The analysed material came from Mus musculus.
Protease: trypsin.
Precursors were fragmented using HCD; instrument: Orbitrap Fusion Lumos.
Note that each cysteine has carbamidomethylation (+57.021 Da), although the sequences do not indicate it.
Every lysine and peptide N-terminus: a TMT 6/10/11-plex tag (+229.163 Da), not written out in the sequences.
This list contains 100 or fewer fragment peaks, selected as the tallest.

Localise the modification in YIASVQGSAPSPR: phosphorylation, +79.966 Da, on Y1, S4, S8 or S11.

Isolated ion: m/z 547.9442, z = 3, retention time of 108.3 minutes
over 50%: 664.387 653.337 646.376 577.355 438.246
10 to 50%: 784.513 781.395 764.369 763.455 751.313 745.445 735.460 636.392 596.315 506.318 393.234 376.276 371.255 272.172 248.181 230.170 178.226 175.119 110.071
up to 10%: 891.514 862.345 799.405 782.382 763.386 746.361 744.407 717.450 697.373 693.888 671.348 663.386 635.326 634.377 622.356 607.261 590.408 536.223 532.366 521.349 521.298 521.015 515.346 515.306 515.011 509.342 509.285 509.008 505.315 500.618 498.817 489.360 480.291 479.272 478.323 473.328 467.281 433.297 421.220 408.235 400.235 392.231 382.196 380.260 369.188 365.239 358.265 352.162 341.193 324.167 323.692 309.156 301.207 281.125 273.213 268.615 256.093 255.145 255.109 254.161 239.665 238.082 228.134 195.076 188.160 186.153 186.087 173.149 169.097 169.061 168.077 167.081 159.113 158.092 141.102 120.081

Putting the modification on S11 matches y4++ at 268.615, y4+ at 536.223 and y5+ at 607.261; putting it on S8 does not. b4+ at 664.387, y7+ at 751.313 and b5+ at 763.455 can be matched with the modification on S11, but not with it on S4. The ion evidence from b2+ at 506.318, b3+ at 577.355 and b4+ at 664.387 matches a modified S11 and not a modification on Y1. Site assignment: S11 (YIASVQGSAPS(+79.97)PR).

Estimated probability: 99%
Annotated peaks: 175.119: y1+; 272.172: y2+; 536.223: y4+; 268.615: y4++; 607.261: y5+; 751.313: y7+; 393.234: b1+; 506.318: b2+; 577.355: b3+; 664.387: b4+; 763.455: b5+; 891.514: b6+; 158.092: y1-NH3+; 254.161: y2-H2O+; 255.145: y2-NH3+; 341.193: y3-H3PO4+; 438.246: y4-H3PO4+; 509.285: y5-H3PO4+; 596.315: y6-H3PO4+; 653.337: y7-H3PO4+; 781.395: y8-H3PO4+; 862.345: y8-NH3+; 646.376: b4-H2O+; 745.445: b5-H2O+; 365.239: a1+; 478.323: a2+; 636.392: a4+; 735.460: a5+; 141.102: internal AP-CO; 169.097: internal AP; 186.087: internal QG; 228.134: internal VQ; 230.170: whole tag